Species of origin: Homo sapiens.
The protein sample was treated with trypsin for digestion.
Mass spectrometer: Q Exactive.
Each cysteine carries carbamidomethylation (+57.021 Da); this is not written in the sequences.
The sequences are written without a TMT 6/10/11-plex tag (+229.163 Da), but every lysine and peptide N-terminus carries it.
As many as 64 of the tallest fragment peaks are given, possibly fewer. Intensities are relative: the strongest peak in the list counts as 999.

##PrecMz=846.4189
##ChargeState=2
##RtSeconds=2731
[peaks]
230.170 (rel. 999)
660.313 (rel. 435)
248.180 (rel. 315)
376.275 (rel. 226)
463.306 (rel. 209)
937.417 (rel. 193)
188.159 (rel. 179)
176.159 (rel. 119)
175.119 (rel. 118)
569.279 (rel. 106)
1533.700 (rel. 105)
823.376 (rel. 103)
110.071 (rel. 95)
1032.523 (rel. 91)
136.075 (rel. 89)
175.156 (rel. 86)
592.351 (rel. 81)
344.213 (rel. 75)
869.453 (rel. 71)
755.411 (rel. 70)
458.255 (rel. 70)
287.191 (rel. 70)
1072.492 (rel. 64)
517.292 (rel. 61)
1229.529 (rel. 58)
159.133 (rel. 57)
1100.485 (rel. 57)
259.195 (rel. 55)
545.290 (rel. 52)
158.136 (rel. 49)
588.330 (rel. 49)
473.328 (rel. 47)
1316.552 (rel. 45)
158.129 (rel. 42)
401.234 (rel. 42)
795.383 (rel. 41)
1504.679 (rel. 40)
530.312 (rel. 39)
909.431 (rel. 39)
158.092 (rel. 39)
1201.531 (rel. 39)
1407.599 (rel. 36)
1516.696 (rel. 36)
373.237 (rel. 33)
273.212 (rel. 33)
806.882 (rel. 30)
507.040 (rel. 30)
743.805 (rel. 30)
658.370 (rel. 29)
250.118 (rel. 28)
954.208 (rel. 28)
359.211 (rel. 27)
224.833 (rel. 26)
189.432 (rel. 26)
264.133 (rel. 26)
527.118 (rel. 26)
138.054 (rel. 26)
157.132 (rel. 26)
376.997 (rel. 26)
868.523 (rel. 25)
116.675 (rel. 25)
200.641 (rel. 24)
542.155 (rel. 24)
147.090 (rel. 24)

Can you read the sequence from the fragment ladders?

Charge 2+ and m/z 846.4189 put the neutral mass of the precursor at 1690.823 Da.

For the y series, read from the C-terminus and start from water plus a proton (19.018):
y1 376.275: +357.257 = K(+229.16)
y2 463.306: +87.031 = S
y3 592.351: +129.045 = E
y4 755.411: +163.060 = Y
y5 869.453: +114.042 = N
y6 1032.523: +163.070 = Y
Mass difference, last y ion to MH+: 659.31 = a stretch of undetermined residues

Take a proton (1.007) as the start and read the b series from the N-terminus:
b1 287.191: +286.184 = G with the terminal +229.16
b2 344.213: +57.022 = G
b3 401.234: +57.021 = G
b4 458.255: +57.021 = G
b5 545.290: +87.035 = S
b6 660.313: +115.023 = D
b7 823.376: +163.063 = Y
b8 937.417: +114.041 = N
b9 1100.485: +163.068 = Y
b10 1229.529: +129.044 = E
b11 1316.552: +87.023 = S
Difference between MH+ less water and the last b ion: 357.27 = K(+229.16)

The matched sequence, GGGGSDYNYESK, has a theoretical mass of 1690.820 Da.

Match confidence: 0.99
Labelled peaks: {"y_1": 376.275, "y_2": 463.306, "y_3": 592.351, "y_4": 755.411, "y_5": 869.453, "y_6": 1032.523, "b_1": 287.191, "b_2": 344.213, "b_3": 401.234, "b_4": 458.255, "b_5": 545.290, "b_6": 660.313, "b_7": 823.376, "b_8": 937.417, "b_9": 1100.485, "b_10": 1229.529, "b_11": 1316.552, "a_1": 259.195, "a_3": 373.237, "a_5": 517.292, "a_7": 795.383, "a_9": 1072.492, "a_10": 1201.531, "imm(Y)": 136.075, "tag ion": 230.170}